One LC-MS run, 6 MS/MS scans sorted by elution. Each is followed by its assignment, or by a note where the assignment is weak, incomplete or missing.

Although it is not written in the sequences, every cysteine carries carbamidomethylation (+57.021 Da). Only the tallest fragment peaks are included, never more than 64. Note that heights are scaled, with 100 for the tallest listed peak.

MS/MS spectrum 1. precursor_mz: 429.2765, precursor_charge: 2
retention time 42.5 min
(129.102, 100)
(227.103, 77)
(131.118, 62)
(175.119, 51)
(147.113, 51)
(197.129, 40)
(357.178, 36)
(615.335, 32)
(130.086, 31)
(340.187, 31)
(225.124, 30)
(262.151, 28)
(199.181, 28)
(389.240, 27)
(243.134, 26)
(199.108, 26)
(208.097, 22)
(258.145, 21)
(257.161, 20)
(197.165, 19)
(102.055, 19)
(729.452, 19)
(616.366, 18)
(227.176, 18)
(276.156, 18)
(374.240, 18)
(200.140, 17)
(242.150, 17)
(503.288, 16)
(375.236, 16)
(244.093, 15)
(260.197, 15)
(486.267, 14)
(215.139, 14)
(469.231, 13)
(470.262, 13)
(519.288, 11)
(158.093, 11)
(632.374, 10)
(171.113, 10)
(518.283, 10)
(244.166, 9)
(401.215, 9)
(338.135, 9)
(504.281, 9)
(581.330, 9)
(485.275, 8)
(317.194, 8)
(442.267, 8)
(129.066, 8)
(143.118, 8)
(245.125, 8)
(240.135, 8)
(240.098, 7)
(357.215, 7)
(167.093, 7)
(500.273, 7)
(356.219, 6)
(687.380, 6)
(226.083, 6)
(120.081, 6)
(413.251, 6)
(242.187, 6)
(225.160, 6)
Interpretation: KLLENIK
Probability: 0.45
Could also be: KLIENLK - 0.45
Annotation for the leading candidate: 147.11 y1, 260.20 y2, 374.24 y3, 503.29 y4, 616.37 y5, 729.45 y6, 242.19 b2, 129.10 y1-H2O, 130.09 y1-NH3, 357.22 y3-NH3, 485.28 y4-H2O, 225.16 b2-NH3, 581.33 b5-NH3, 102.06 immonium E

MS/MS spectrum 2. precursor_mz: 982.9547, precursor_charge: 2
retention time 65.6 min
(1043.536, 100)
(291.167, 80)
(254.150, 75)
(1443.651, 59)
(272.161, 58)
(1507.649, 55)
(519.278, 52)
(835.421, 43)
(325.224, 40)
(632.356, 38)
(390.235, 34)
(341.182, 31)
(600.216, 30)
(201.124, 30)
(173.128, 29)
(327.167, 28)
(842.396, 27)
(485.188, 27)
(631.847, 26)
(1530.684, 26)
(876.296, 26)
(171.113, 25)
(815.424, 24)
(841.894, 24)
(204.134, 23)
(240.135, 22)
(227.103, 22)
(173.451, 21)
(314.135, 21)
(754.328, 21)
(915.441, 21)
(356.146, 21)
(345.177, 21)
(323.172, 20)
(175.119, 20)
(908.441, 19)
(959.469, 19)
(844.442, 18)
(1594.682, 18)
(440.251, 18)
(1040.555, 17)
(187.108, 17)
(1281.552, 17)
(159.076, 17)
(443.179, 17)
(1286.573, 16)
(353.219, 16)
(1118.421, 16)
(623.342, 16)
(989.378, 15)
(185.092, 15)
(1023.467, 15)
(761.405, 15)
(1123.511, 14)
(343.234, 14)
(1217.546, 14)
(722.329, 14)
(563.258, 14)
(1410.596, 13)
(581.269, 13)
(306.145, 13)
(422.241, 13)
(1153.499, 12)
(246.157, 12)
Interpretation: IGTVSPEEEDM[Oxidation]EIEVSGK
Probability: 0.99
Error: +0.8 ppm; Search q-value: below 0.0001; Order not shown by the fragments: I1-G2, G17-K18
Annotation: 204.13 y2, 291.17 y3, 390.24 y4, 519.28 y5, 632.36 y6, 761.41 y7, 908.44 y8, 1023.47 y9, 1281.55 y11, 1410.60 y12, 1507.65 y13, 754.33 y13++, 1594.68 y14, 171.11 b2, 272.16 b3, 187.11 y2-NH3, 844.44 y8-CH4SO, 959.47 y9-CH4SO, 1443.65 y13-CH4SO, 722.33 y13-CH4SO++, 1530.68 y14-CH4SO, 254.15 b3-H2O, 353.22 b4-H2O, 440.25 b5-H2O, 314.14 internal-SPE, 345.18 internal-GTVS, 356.15 internal-PEE, 443.18 internal-SPEE, 485.19 internal-PEEE, 600.22 internal-PEEED

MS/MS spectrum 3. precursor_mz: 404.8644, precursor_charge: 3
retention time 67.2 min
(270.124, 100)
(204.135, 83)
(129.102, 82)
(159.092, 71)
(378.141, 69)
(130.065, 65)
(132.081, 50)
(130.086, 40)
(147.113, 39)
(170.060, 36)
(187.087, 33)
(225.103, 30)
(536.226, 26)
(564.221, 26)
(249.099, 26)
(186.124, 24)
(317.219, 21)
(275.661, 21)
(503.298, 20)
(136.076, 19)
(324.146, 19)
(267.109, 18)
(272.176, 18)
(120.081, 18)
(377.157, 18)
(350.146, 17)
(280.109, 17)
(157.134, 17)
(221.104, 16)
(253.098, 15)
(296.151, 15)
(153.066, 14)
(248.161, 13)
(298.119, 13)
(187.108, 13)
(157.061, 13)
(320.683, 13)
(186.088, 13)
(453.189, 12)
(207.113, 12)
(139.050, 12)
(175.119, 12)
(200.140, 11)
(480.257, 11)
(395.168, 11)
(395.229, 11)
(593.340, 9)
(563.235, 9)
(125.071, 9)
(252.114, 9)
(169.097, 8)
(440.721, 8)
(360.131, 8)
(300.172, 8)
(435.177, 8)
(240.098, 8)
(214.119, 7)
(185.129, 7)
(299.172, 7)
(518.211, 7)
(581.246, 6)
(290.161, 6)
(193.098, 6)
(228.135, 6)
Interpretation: EWQEHWIGK
Probability: 0.99
Error: -0.8 ppm; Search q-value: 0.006; Order not shown by the fragments: E1-E4
Annotation: 147.11 y1, 204.14 y2, 317.22 y3, 503.30 y4, 320.68 y5++, 129.10 y1-H2O, 130.09 y1-NH3, 186.12 y2-H2O, 187.11 y2-NH3, 440.72 y7-NH3++, 298.12 b2-H2O, 377.16 internal-QEH-H2O, 395.17 internal-QEH, 435.18 internal-EHW-H2O, 453.19 internal-EHW, 581.25 internal-WQEH, 159.09 immonium W

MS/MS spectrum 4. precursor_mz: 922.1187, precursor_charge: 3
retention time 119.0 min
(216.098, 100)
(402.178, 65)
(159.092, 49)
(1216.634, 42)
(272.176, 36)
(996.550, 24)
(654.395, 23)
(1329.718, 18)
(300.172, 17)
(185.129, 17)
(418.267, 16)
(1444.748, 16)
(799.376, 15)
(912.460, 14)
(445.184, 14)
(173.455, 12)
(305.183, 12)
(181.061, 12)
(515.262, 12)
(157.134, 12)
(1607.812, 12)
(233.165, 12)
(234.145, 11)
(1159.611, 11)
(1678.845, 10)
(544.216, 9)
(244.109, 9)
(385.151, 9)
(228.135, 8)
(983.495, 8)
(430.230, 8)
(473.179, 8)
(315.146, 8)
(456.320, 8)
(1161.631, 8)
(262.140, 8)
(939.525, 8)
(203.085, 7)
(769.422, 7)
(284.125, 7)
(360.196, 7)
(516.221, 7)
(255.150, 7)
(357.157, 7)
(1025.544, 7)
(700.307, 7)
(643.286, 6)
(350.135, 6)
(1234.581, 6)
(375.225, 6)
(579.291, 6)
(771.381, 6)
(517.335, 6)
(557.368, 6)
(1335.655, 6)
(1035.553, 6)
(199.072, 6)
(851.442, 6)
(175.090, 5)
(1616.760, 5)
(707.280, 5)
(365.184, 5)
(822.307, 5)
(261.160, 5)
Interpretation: SQWIVGGDGWAYDIGYGGLDHVLASK
Probability: 0.99
Error: +1.8 ppm; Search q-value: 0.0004; Order not shown by the fragments: S1-Q2, V5-W10, G18-L19, S25-K26
Annotation: 234.15 y2, 305.18 y3, 418.27 y4, 517.34 y5, 654.40 y6, 769.42 y7, 939.53 y9, 996.55 y10, 1159.61 y11, 1216.63 y12, 1329.72 y13, 1444.75 y14, 1607.81 y15, 1678.85 y16, 216.10 b2, 402.18 b3, 515.26 b4, 199.07 b2-NH3, 385.15 b3-NH3, 157.13 internal-LA-CO, 185.13 internal-LA, 228.14 internal-GGL, 244.11 internal-GW, 272.18 internal-WI-CO, 300.17 internal-WI, 315.15 internal-QW, 350.14 internal-AYD, 159.09 immonium W

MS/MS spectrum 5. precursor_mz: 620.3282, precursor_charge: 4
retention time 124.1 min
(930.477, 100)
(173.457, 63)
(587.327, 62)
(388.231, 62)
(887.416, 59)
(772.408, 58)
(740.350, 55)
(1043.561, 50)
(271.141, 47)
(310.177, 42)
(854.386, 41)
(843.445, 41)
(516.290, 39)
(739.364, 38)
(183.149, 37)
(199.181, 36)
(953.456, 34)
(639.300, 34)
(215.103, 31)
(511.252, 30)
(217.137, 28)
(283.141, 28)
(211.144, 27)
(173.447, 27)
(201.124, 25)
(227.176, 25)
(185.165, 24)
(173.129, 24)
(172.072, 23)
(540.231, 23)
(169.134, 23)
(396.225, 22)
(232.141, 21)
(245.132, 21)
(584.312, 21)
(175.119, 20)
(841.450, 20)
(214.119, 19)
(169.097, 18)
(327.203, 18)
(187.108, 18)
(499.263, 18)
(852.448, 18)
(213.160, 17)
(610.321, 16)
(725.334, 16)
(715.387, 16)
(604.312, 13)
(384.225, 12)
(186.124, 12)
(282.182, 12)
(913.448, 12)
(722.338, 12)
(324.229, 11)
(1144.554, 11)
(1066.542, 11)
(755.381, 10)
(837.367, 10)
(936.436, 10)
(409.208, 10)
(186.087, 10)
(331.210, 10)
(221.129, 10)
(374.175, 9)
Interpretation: VDPANIDEVIVGNVLSAGQAQGVGR
Probability: 0.99
Error: -1.5 ppm; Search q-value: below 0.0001; Order not shown by the fragments: V1-D2, P3-I6, D7-E8, V11-V14
Annotation: 175.12 y1, 232.14 y2, 331.21 y3, 388.23 y4, 516.29 y5, 587.33 y6, 715.39 y7, 772.41 y8, 843.45 y9, 930.48 y10, 1043.56 y11, 215.10 b2, 610.32 b6, 854.39 b8, 953.46 b9, 1066.54 b10, 499.26 y5-NH3, 755.38 y8-NH3, 913.45 y10-NH3, 837.37 b8-NH3, 936.44 b9-NH3, 187.11 a2, 169.10 internal-PA, 172.07 internal-GN, 173.13 internal-LS-CO, 185.17 internal-VI-CO, 186.09 internal-AN, 186.12 internal-NV-CO, 201.12 internal-LS, 213.16 internal-VI, 214.12 internal-NV, 271.14 internal-VGN, 283.14 internal-PAN, 327.20 internal-NVL, 384.23 internal-IVGN, 396.23 internal-PANI, 511.25 internal-PANID

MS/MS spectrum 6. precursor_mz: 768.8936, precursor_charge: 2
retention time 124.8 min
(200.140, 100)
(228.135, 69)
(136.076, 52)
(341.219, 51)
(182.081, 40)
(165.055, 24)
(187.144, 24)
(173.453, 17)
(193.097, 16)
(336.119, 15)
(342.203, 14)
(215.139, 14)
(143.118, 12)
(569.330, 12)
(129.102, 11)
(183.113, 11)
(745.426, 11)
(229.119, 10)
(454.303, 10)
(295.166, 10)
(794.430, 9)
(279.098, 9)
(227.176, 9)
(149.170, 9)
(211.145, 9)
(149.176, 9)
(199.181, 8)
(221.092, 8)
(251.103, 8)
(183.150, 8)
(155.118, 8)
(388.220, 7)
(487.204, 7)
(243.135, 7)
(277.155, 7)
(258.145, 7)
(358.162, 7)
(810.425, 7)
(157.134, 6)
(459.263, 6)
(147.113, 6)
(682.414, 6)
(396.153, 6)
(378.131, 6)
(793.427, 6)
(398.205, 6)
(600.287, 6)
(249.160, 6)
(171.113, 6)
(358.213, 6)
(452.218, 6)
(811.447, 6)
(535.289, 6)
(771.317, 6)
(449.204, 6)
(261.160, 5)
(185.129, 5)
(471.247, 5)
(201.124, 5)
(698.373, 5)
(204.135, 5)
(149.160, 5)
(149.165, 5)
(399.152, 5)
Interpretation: NILIDLEEGTSGLY
Probability: 0.99
Error: +0.5 ppm; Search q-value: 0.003; Order not shown by the fragments: N1-I2, E7-G12
Annotation: 182.08 y1, 295.17 y2, 228.14 b2, 341.22 b3, 454.30 b4, 569.33 b5, 682.41 b6, 277.16 y2-H2O, 794.43 b7-NH3, 200.14 a2, 143.12 internal-GL-CO, 171.11 internal-GL, 199.18 internal-IL-CO, 201.12 internal-ID-CO, 215.14 internal-LE-CO, 227.18 internal-IL, 229.12 internal-ID, 243.14 internal-LE, 258.15 internal-SGL, 342.20 internal-LID, 358.16 internal-DLE, 471.25 internal-IDLE, 487.20 internal-DLEE, 136.08 immonium Y

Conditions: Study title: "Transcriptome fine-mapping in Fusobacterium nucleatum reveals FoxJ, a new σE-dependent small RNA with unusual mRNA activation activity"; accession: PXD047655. Organism: Fusobacterium nucleatum subsp. nucleatum ATCC 23726. The proteins underwent trypsin digestion. Spectra were recorded on Orbitrap Fusion using HCD fragmentation.